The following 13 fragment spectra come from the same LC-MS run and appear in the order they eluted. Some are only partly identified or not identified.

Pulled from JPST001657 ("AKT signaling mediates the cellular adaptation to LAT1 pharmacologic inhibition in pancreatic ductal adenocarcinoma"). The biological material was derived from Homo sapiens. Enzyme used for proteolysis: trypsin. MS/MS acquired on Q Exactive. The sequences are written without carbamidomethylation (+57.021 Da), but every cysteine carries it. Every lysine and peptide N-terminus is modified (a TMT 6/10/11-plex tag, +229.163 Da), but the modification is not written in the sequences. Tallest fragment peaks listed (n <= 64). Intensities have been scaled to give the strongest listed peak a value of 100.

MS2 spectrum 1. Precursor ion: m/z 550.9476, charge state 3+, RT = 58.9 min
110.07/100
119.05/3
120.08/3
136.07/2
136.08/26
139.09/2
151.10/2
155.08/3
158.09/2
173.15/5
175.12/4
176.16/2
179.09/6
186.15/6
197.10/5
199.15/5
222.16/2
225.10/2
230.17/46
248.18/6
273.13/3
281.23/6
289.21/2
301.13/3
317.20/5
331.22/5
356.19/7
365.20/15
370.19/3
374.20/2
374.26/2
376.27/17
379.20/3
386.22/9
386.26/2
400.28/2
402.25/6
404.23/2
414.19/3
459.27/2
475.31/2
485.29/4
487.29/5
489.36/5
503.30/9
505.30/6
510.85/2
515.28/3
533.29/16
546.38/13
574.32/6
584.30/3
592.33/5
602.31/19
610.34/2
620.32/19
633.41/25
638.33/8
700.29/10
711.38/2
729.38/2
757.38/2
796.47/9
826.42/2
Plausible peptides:
1. SS[+79.9663]FSHYSGLK - 75%
2. SSFS[+79.9663]HYSGLK - 20%
Positional isomers that this scan does not fully resolve.
Precursor neutral mass: 1649.821 Da
Matched peaks, assuming the first:
- 110.07: immonium H
- 120.08: immonium F
- 136.08: immonium Y
- 197.10: internal SH-CO
- 225.10: internal SH
- 230.17: intact tag
- 273.13: internal HY-CO
- 289.21: a1
- 301.13: internal HY
- 317.20: b1
- 376.27: y1
- 379.20: b5-H3PO4++
- 386.22: b2-H3PO4
- 489.36: y2
- 533.29: b3-H3PO4
- 546.38: y3
- 620.32: b4-H3PO4
- 633.41: y4
- 700.29: b4-H2O
- 757.38: b5-H3PO4
- 796.47: y5

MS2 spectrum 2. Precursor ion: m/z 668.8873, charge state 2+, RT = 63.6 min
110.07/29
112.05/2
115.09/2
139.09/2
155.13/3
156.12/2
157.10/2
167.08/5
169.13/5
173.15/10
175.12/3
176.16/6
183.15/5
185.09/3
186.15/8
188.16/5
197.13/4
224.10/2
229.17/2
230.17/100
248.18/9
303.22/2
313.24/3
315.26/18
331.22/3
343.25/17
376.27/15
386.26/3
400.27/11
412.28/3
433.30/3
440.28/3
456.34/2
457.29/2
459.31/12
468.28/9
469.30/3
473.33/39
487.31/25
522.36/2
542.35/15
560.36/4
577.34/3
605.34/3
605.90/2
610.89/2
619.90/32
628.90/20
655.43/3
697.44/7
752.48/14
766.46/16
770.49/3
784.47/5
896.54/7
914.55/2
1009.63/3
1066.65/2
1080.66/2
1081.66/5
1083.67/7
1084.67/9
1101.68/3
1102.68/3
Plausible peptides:
1. IGSPLS[+79.9663]PK - 99%
Modifications: phosphorylation on S6
Error: +2.4 ppm
Precursor neutral mass: 1335.760 Da
Order taken from the database: P4-L5
Matched peaks:
- 157.10: internal SP-CO
- 167.08: internal SP-H2O
- 185.09: internal SP
- 230.17: intact tag
- 315.26: a1
- 343.25: b1
- 376.27: y1
- 400.27: b2
- 459.31: a3
- 469.30: b3-H2O
- 473.33: y2
- 487.31: b3
- 542.35: y3-H3PO4
- 619.90: precursor-H3PO4++
- 655.43: y4-H3PO4
- 697.44: b5
- 752.48: y5-H3PO4
- 766.46: b6-H3PO4
- 896.54: y7-H3PO4

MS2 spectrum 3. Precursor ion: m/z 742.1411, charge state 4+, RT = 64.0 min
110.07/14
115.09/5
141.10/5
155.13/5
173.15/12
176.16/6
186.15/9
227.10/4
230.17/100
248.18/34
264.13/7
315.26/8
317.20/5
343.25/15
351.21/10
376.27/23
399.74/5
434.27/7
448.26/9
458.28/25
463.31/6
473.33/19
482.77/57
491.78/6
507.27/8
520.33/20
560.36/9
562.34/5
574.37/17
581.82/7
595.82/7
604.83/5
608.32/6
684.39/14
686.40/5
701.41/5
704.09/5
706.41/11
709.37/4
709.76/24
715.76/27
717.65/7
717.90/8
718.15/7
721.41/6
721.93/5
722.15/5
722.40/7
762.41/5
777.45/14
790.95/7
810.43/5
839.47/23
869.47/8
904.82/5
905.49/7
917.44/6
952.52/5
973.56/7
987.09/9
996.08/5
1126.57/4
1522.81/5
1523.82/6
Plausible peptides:
1. IDSRPPS[+79.9663]PEPPKQEYWGSK - 99%
Modifications: phosphorylation on S7
Error: -0.1 ppm
Precursor neutral mass: 2964.535 Da
Order taken from the database: S3-R4, P8-E9, P11-K12, Q13-E14
Matched peaks:
- 230.17: intact tag
- 315.26: a1
- 343.25: b1
- 351.21: b4++
- 376.27: y1
- 399.74: b5++
- 448.26: b6++
- 458.28: b2
- 463.31: y2
- 482.77: b7-H3PO4++
- 520.33: y3
- 595.82: b9-H3PO4++
- 684.39: b4-NH3
- 701.41: b4
- 706.41: y4
- 717.65: precursor-H3PO4++++
- 717.90: precursor-H3PO4++++ isotope
- 718.15: precursor-H3PO4++++ 2nd isotope
- 790.95: y9++
- 839.47: y10++
- 869.47: y5
- 952.52: y12++
- 1126.57: y7

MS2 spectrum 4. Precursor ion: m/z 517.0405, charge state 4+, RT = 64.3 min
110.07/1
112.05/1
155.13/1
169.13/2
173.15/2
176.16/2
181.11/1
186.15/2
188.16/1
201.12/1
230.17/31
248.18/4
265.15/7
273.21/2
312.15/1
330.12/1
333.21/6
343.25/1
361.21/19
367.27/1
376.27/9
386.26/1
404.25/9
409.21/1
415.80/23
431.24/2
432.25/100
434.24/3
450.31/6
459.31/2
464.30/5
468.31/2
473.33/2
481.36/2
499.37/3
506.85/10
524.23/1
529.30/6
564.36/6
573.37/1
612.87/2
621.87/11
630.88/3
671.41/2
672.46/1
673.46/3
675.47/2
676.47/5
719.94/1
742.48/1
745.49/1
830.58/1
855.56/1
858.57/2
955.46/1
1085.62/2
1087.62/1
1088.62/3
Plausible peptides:
1. MAPPVDDLS[+79.9663]PKK - 99%
Modifications: phosphorylation on S9
Error: +1.4 ppm
Precursor neutral mass: 2064.133 Da
Order taken from the database: P4-D7, L8-S9
Matched peaks:
- 230.17: intact tag
- 312.15: internal PVD
- 333.21: a1
- 361.21: b1
- 367.27: y2++
- 376.27: y1
- 404.25: a2
- 409.21: internal PPVD
- 415.80: y3++
- 432.25: b2
- 450.31: y4-H3PO4++
- 506.85: y5-H3PO4++
- 524.23: internal PPVDD
- 529.30: b3
- 564.36: y6-H3PO4++
- 621.87: y7-H3PO4++
- 671.41: y8-H3PO4++
- 719.94: y9-H3PO4++
- 830.58: y3
- 955.46: b7

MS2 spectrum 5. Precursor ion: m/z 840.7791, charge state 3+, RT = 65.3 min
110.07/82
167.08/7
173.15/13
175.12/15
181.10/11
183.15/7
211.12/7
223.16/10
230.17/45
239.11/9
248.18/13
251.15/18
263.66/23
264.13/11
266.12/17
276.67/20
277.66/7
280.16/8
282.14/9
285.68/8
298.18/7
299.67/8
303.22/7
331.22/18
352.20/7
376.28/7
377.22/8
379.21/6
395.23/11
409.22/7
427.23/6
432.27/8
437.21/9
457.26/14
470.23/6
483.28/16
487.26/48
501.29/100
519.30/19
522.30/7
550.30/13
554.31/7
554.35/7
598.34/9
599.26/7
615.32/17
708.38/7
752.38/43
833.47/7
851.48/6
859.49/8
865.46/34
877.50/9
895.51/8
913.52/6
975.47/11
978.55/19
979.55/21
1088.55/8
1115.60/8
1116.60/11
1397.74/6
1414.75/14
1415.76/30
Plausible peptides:
1. TTS[+79.9663]PPLSIPTTHLIHQPAGSR - 95%
Modifications: phosphorylation on S3
Error: +2.2 ppm
Precursor neutral mass: 2519.315 Da
Order taken from the database: P4-I8, P9-T11, P17-S20
Matched peaks:
- 110.07: immonium H
- 175.12: y1
- 211.12: internal TH-CO
- 223.16: internal HL-CO
- 230.17: intact tag
- 239.11: internal TH
- 251.15: internal HL
- 266.12: internal HQ
- 280.16: internal PLS-H2O
- 298.18: internal PLS
- 303.22: a1
- 331.22: b1
- 352.20: internal THL
- 379.21: internal IHQ
- 395.23: internal PPLS
- 432.27: b2
- 437.21: internal PTTH
- 470.23: y5-NH3
- 487.26: y5
- 501.29: b3-H3PO4
- 550.30: internal PTTHL
- 598.34: b4-H3PO4
- 599.26: b3
- 615.32: y6
- 752.38: y7
- 865.46: y8
- 895.51: b7-H3PO4
- 975.47: b7-H2O
- 978.55: y9
- 979.55: y9 isotope
- 1088.55: b8-H2O
- 1115.60: y10
- 1116.60: y10 isotope
- 1414.75: y13

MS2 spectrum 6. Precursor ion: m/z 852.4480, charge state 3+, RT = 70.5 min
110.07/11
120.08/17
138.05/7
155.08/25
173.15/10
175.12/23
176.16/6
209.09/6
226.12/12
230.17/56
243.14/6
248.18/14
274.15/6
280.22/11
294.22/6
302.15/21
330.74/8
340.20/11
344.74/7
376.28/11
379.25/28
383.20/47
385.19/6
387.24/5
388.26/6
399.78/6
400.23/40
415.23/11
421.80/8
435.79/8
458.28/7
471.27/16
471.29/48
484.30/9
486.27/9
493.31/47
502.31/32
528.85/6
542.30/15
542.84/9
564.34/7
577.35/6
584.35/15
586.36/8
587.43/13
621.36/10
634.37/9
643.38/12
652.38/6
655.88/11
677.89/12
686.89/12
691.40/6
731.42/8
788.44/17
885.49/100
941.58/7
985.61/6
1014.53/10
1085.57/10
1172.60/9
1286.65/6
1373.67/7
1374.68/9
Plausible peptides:
1. KTS[+79.9663]LDVSNSAEPGFLAPGAR - 95%
2. KT[+79.9663]SLDVSNSAEPGFLAPGAR - 5%
Positional isomers that this scan does not fully resolve.
Modifications: phosphorylation on S3
Error: +0.9 ppm
Precursor neutral mass: 2554.322 Da
Order taken from the database: S3-D5, P17-A19
Matched peaks, assuming the first:
- 120.08: immonium F
- 155.08: internal PG
- 175.12: y1
- 226.12: internal APG
- 230.17: intact tag
- 294.22: b1++
- 302.15: internal PGF
- 344.74: b2++
- 379.25: b3-H3PO4++
- 383.20: y4-NH3
- 400.23: y4
- 415.23: internal PGFL
- 435.79: b4-H3PO4++
- 471.27: y5
- 486.27: internal PGFLA
- 493.31: b5-H3PO4++
- 542.30: b5++
- 542.84: b6-H3PO4++
- 584.35: y6
- 586.36: b7-H3PO4++
- 587.43: b1
- 643.38: b8-H3PO4++
- 686.89: b9-H3PO4++
- 731.42: y7
- 788.44: y8
- 885.49: y9
- 985.61: b5-H3PO4
- 1014.53: y10
- 1085.57: y11
- 1172.60: y12
- 1286.65: y13
- 1373.67: y14
- 1374.68: y14 isotope

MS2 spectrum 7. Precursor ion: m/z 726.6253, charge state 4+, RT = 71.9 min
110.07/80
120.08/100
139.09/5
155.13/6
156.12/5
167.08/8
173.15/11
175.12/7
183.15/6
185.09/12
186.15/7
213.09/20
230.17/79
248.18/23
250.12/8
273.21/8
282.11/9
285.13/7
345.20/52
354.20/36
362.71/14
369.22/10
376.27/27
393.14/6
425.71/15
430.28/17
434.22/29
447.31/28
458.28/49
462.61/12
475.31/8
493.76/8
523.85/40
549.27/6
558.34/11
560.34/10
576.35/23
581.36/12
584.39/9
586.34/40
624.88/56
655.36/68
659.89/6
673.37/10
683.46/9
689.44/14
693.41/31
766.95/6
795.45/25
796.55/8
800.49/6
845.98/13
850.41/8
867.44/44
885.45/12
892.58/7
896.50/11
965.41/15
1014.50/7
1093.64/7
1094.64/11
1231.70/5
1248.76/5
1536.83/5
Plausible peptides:
1. DLQS[+79.9663]PDFTTGFHSDKIEAK - 99%
Modifications: phosphorylation on S4
Error: -0.1 ppm
Precursor neutral mass: 2902.472 Da
Order taken from the database: S4-D6
Matched peaks:
- 110.07: immonium H
- 120.08: immonium F
- 185.09: internal PD-CO
- 213.09: internal PD
- 230.17: intact tag
- 285.13: internal FH
- 345.20: b1
- 376.27: y1
- 430.28: a2
- 447.31: y2
- 458.28: b2
- 462.61: y8+++
- 523.85: y5++
- 558.34: a3
- 576.35: y3
- 581.36: y6++
- 586.34: b3
- 624.88: y7++
- 655.36: b4-H3PO4
- 689.44: y4
- 693.41: y8++
- 766.95: y9++
- 795.45: y10++
- 845.98: y11++
- 867.44: b6-H3PO4
- 896.50: y12++
- 965.41: b6
- 1014.50: b7-H3PO4
- 1248.76: y7

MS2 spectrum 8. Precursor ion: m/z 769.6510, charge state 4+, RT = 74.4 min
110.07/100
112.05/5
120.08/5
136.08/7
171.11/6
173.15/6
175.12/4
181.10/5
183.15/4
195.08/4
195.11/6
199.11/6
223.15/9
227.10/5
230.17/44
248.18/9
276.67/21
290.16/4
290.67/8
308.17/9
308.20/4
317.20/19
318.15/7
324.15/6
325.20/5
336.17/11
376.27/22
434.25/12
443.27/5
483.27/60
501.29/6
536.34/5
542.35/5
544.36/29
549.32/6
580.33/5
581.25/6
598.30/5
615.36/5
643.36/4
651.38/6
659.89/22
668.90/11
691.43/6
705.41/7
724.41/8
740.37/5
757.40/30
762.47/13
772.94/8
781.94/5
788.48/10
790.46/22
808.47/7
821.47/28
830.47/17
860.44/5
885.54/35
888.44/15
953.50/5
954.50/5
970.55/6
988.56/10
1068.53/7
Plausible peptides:
1. SPS[+79.9663]PPLPTHIPPEPPRT[+79.9663]PPFPAK - 95%
Modifications: phosphorylation on S3 and phosphorylation on T17
Error: -1.7 ppm
Precursor neutral mass: 3074.575 Da
Order taken from the database: P2-S3, P4-L6, P7-T17, P21-A22
Matched peaks:
- 110.07: immonium H
- 120.08: immonium F
- 171.11: internal PT-CO
- 181.10: internal PT-H2O
- 195.11: internal PP
- 199.11: internal PT
- 227.10: internal PE
- 230.17: intact tag
- 308.20: internal PPL
- 317.20: b1
- 318.15: internal PTH-H2O
- 324.15: internal PPE
- 336.17: internal PTH
- 376.27: y1
- 443.27: y6++
- 483.27: b3-H3PO4
- 544.36: y3
- 580.33: b4-H3PO4
- 581.25: b3
- 643.36: internal PPLPTH
- 659.89: y10-H3PO4++
- 691.43: y4
- 724.41: y11-H3PO4++
- 772.94: y12-H3PO4++
- 788.48: y5
- 790.46: b6-H3PO4
- 821.47: y13-H3PO4++
- 860.44: a6
- 885.54: y6
- 888.44: b6
- 988.56: b8-H3PO4
- 1068.53: b8-H2O

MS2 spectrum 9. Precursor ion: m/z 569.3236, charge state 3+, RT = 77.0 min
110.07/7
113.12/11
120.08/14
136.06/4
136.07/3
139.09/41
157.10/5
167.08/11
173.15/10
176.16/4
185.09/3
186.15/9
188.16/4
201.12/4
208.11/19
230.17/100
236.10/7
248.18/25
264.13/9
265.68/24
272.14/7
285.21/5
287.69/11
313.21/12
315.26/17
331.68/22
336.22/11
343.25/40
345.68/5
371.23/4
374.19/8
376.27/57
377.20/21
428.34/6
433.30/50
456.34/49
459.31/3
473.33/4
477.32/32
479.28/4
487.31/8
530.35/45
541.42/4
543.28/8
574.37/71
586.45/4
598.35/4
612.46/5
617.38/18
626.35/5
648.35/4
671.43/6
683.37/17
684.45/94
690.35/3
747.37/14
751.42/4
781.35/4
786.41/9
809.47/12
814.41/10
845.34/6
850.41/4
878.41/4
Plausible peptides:
1. LLLDPSS[+79.9663]PPTK - 80%
2. LLLDPS[+79.9663]SPPTK - 20%
Positional isomers that this scan does not fully resolve.
Precursor neutral mass: 1704.949 Da
Matched peaks, assuming the first:
- 230.17: intact tag
- 287.69: y3++
- 315.26: a1
- 336.22: y4++
- 343.25: b1
- 376.27: y1
- 428.34: a2
- 456.34: b2
- 459.31: y2-H2O
- 477.32: y2
- 541.42: a3
- 574.37: y3
- 671.43: y4
- 684.45: b4

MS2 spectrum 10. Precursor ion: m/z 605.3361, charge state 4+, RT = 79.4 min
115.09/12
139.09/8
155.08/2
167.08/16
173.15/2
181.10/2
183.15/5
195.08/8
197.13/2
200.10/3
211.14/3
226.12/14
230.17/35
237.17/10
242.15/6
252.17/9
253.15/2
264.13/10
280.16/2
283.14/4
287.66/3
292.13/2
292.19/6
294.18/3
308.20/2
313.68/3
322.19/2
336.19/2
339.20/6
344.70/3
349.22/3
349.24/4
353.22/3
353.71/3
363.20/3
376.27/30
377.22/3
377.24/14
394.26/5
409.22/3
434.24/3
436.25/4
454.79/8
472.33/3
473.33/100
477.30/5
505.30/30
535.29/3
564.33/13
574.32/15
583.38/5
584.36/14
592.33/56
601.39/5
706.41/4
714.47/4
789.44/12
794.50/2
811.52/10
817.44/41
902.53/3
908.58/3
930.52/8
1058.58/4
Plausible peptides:
1. FQSPQIQATIS[+79.9663]PPLQPK - 75%
2. FQSPQIQAT[+79.9663]ISPPLQPK - 20%
Positional isomers that this scan does not fully resolve.
Precursor neutral mass: 2417.315 Da
Matched peaks, assuming the first:
- 183.15: internal PL-CO
- 200.10: internal QA
- 211.14: internal PL
- 226.12: internal PQ
- 230.17: intact tag
- 237.17: y2++
- 242.15: internal QI
- 308.20: internal PPL
- 339.20: internal PQI
- 349.22: y4-NH3++
- 349.24: a1
- 376.27: y1
- 377.24: b1
- 436.25: internal PPLQ
- 454.79: y6++
- 473.33: y2
- 477.30: a2
- 505.30: b2
- 564.33: a3
- 574.32: b3-H2O
- 583.38: y3-H2O
- 584.36: y3-NH3
- 592.33: b3
- 601.39: y3
- 714.47: y4
- 789.44: a5
- 794.50: y5-NH3
- 811.52: y5
- 817.44: b5
- 902.53: a6
- 908.58: y6
- 930.52: b6
- 1058.58: b7

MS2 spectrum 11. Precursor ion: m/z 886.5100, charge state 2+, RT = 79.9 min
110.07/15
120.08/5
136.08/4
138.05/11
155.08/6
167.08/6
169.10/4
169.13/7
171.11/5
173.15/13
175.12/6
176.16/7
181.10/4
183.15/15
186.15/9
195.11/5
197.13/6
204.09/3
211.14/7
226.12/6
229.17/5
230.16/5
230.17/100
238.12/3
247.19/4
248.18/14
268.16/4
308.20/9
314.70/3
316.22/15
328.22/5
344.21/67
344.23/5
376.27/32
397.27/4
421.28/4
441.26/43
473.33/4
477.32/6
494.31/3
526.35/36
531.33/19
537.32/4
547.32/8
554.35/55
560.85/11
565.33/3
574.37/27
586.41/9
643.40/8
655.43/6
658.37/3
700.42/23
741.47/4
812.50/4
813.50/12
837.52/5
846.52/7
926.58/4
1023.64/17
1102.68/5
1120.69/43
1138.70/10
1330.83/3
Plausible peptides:
1. NPLPPILGS[+79.9663]PTK - 99%
Modifications: phosphorylation on S9
Error: +0.2 ppm
Precursor neutral mass: 1771.005 Da
Order taken from the database: P4-S9
Matched peaks:
- 171.11: internal LG
- 183.15: internal PL-CO
- 195.11: internal PP
- 211.14: internal PL
- 230.17: intact tag
- 308.20: internal PLP
- 316.22: a1
- 344.21: b1
- 376.27: y1
- 421.28: internal LPPI
- 441.26: b2
- 477.32: y2
- 526.35: a3
- 537.32: b3-NH3
- 554.35: b3
- 560.85: y9-H3PO4++
- 574.37: y3
- 643.40: y4-H3PO4
- 700.42: y5-H3PO4
- 813.50: y6-H3PO4
- 837.52: precursor-H3PO4++
- 926.58: y7-H3PO4
- 1023.64: y8-H3PO4
- 1120.69: y9-H3PO4
- 1330.83: y11-H3PO4

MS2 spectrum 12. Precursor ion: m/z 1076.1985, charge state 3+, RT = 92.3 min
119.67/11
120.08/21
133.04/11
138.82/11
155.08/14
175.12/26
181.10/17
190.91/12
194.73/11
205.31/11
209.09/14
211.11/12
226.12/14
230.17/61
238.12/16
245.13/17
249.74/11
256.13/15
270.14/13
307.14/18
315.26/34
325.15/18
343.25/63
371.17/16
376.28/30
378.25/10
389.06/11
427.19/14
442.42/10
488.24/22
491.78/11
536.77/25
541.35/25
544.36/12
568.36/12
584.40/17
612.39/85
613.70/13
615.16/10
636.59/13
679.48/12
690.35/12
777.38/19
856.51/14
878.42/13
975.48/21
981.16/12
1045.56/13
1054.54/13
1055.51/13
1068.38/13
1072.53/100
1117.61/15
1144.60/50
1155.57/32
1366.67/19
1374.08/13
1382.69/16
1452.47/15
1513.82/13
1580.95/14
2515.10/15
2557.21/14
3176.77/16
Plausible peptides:
1. LPTAPFGCAPGTSFLQVT[+79.9663]PPTSQNTTAR - 90%
Modifications: phosphorylation on T18
Error: +0.1 ppm
Precursor neutral mass: 3225.574 Da
Order taken from the database: P2-T3, P5-F6, G7-A9, P10-T18, P20-T21, Q23-A27
Matched peaks:
- 120.08: immonium F
- 133.04: immonium C(cam)
- 155.08: internal PG
- 175.12: y1
- 226.12: internal APG
- 230.17: intact tag
- 238.12: internal PGT-H2O
- 245.13: internal PF
- 256.13: internal PGT
- 270.14: internal PTA
- 315.26: a1
- 343.25: b1
- 488.24: y9++
- 536.77: y10++
- 541.35: b3
- 584.40: a4
- 612.39: b4
- 690.35: y6
- 777.38: y7
- 856.51: b6
- 975.48: y9
- 1055.51: y10-NH3
- 1072.53: y10
- 1144.60: b9
- 1155.57: y11-H3PO4
- 1382.69: y13-H3PO4

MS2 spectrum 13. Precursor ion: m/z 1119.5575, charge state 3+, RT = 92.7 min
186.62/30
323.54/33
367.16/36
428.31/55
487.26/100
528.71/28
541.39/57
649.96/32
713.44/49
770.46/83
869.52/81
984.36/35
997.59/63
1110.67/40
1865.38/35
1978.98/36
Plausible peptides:
1. VVLGDGVQLPPGDYSTTPGGTLFSTT[+79.9663]PGGTR - 35%
2. VVLGDGVQLPPGDYSTTPGGTLFS[+79.9663]TTPGGTR - 15%
3. VVLGDGVQLPPGDY[+79.9663]STTPGGTLFSTTPGGTR - 10%
4. VVLGDGVQLPPGDYSTT[+79.9663]PGGTLFSTTPGGTR - 5%
Positional isomers that this scan does not fully resolve.
Precursor neutral mass: 3355.651 Da
Matched peaks, assuming the first:
- 367.16: internal PPGD
- 428.31: b2
- 487.26: y5
- 541.39: b3
- 713.44: b5
- 770.46: b6
- 869.52: b7
- 997.59: b8
- 1110.67: b9